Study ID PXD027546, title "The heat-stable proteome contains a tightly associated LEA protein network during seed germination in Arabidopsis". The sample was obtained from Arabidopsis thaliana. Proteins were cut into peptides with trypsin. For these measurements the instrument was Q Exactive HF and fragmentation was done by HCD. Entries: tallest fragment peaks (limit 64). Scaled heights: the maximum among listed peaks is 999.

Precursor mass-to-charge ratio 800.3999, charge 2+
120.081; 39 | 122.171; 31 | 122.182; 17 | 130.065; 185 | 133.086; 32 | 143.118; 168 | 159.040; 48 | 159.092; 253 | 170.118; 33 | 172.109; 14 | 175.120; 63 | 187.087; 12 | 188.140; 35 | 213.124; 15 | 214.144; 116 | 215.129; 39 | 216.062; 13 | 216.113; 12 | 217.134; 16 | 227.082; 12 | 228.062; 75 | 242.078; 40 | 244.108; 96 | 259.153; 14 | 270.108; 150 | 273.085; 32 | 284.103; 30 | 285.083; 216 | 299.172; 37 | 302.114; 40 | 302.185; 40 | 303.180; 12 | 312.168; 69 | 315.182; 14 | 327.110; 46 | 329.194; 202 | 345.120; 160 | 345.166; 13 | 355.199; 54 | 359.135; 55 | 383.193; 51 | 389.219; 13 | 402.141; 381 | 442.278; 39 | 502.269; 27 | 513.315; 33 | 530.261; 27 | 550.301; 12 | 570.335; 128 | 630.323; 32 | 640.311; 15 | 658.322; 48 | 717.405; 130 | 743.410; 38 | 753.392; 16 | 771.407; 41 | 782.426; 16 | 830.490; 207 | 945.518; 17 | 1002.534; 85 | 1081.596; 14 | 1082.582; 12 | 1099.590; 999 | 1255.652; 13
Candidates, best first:
1. (carb)-DWGVPGDLFGALPGR: probable
Mods: carbamylation on the N-terminus
Molecular formula: C73H106N20O21
Monoisotopic mass: 1598.7841 Da
Error: +0.7 ppm
Cleavages seen: 13 of 14
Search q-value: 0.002
Precursor neutral mass: 1598.785 Da
Residues the ladder does not order: P13-G14
Fragment annotation: 175.120 = y1+; 329.194 = y3+; 442.278 = y4+; 513.315 = y5+; 570.335 = y6+; 717.405 = y7+; 830.490 = y8+; 945.518 = y9+; 1002.534 = y10+; 1099.590 = y11+; 550.301 = y11++; 159.040 = b1+; 345.120 = b2+; 402.141 = b3+; 312.168 = y3-NH3+; 327.110 = b2-H2O+; 216.113 = int WG-CO; 244.108 = int WG; 270.108 = int PGD; 383.193 = int PGDL; 389.219 = int LFGA; 530.261 = int PGDLF; 120.081 = immonium F; 159.092 = immonium W